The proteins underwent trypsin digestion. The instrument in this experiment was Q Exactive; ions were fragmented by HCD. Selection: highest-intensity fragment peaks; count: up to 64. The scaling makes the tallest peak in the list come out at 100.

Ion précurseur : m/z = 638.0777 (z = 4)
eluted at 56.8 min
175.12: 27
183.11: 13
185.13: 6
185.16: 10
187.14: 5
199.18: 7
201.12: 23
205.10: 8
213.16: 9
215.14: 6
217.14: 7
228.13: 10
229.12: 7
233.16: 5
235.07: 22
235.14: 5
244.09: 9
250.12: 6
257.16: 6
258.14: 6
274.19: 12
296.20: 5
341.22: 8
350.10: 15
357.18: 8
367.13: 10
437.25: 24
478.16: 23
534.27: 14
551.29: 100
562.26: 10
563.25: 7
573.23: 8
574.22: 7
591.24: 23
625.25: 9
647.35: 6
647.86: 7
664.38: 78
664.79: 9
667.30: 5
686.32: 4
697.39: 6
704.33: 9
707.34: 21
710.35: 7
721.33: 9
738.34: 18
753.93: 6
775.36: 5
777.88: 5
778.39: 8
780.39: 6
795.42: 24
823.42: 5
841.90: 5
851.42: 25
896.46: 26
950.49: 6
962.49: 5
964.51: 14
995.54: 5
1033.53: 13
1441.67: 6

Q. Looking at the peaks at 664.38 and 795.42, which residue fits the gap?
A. Gap 131.04: methionine (M), residue mass 131.04.

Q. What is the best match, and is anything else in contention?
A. SM[+15.9949]DQLIAETEHGIIVTMLNYVR
Reliability: 90%

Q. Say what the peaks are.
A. 175.12 = y1 | 183.11 = internal VT-H2O | 185.13 = internal IA | 185.16 = internal IV-CO | 201.12 = internal VT | 213.16 = internal IV | 228.13 = internal LN | 235.07 = b2 | 244.09 = internal DQ | 257.16 = y2-NH3 | 274.19 = y2 | 350.10 = b3 | 357.18 = internal DQL | 437.25 = y3 | 478.16 = b4 | 534.27 = y4-NH3 | 551.29 = y4 | 563.25 = a5 | 573.23 = b5-H2O | 574.22 = b5-NH3 | 591.24 = b5 | 647.35 = y5-NH3 | 664.38 = y5 | 664.79 = b12++ | 686.32 = b6-H2O | 704.33 = b6 | 721.33 = b13++ | 775.36 = b7 | 777.88 = b14++ | 778.39 = y6-NH3 | 795.42 = y6 | 896.46 = y7 | 995.54 = y8 | 1441.67 = b13

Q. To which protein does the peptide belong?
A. TldD/PmbA family protein, putative (COPRO5265_0060, B5Y6N5, Coprothermobacter proteolyticus), residues 345 to 366.

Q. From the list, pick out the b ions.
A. b2, b3, b4, b5, b6, b7, b12, b13 and b14.

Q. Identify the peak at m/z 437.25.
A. Peak m/z 437.25 -> y3: the last 3 residues (YVR), charge 1+.